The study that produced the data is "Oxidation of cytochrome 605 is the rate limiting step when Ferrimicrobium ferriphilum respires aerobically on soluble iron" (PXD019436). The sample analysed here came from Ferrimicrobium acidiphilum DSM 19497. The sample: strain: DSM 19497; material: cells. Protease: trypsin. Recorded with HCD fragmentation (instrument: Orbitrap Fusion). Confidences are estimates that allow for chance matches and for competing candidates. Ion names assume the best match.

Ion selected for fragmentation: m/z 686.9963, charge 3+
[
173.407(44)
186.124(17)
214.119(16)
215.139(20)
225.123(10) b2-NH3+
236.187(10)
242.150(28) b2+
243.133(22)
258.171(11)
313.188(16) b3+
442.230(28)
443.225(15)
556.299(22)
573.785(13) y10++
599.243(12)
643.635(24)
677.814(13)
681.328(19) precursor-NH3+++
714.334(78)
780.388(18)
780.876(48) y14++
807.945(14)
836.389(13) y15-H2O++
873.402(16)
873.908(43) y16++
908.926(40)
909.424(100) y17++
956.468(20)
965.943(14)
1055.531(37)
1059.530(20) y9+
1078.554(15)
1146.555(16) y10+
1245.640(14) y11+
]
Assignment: LQAGEGEEVSGYLHVQ(deam)ADR
Confidence in the match: 80%